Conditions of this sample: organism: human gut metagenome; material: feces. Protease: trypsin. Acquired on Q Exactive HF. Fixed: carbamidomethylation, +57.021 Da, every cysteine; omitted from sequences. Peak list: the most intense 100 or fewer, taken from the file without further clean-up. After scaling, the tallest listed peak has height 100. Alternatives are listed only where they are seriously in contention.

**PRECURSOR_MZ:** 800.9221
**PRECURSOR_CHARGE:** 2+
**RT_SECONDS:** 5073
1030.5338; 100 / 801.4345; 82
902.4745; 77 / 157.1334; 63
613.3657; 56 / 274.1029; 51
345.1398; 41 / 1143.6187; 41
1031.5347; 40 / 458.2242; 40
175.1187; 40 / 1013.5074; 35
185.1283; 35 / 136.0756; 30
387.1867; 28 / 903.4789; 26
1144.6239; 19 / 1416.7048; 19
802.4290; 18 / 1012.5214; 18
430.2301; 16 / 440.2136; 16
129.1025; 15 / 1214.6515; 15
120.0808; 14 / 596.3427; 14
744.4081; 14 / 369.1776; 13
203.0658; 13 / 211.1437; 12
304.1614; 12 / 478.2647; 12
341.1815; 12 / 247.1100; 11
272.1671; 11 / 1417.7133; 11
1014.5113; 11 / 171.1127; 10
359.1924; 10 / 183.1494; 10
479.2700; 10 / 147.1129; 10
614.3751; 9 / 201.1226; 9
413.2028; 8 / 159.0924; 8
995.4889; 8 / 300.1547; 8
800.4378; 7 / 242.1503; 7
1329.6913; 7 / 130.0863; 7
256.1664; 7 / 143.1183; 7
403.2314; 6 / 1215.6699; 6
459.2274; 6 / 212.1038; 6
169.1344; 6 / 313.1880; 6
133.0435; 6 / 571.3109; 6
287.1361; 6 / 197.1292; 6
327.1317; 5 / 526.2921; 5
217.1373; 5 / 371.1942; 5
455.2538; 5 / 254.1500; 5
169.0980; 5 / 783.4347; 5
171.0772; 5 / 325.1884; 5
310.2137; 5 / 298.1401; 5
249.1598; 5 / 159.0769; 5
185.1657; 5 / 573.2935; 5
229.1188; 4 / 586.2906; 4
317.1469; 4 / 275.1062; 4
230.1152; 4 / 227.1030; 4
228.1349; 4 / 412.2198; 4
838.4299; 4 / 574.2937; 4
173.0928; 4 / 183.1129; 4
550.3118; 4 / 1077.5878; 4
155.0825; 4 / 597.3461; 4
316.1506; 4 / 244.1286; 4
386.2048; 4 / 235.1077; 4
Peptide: AISDAIQTGMPLVER (99%)
PTMs: none; Elemental formula: C68H117N19O23S; Theoretical neutral mass: 1599.8290 Da; Share of listed intensity explained: 67%; Bond coverage: 11 of 14; Precursor neutral mass: 1599.830 Da
Ion assignments: 1030.5338: y9, 902.4745: y8, 157.1334: a2, 613.3657: y5, 274.1029: SDA internal, 1143.6187: y10, 1031.5347: y9 isotope, 458.2242: b5, 175.1187: y1, 1013.5074: y9-NH3, 185.1283: b2, 387.1867: b4, 903.4789: y8 isotope, 1144.6239: y10 isotope, 1416.7048: y13, 1012.5214: y9-H2O, 430.2301: a5, 440.2136: b5-H2O, 1214.6515: y11, 596.3427: y5-NH3, 744.4081: y6, 369.1776: b4-H2O, 203.0658: SD internal, 211.1437: PL internal, 304.1614: y2, 1417.7133: y13 isotope, 1014.5113: y9-NH3 isotope, 359.1924: a4, 183.1494: PL-CO internal, 201.1226: IS internal, 300.1547: DAI internal, 242.1503: IQ internal, 1329.6913: y12, 403.2314: y3, 459.2274: b5 isotope, 212.1038: QT-H2O internal, 313.1880: AIQ internal, 571.3109: b6, 287.1361: y2-NH3, 254.1500: b3-H2O, 310.2137: PLV internal, 298.1401: ISD-H2O internal, 159.0769: TG internal, 229.1188: VE internal, 275.1062: SDA internal isotope, 230.1152: QT internal, 183.1129: IS-H2O internal, 597.3461: y5-NH3 isotope, 316.1506: ISD internal, 386.2048: y3-NH3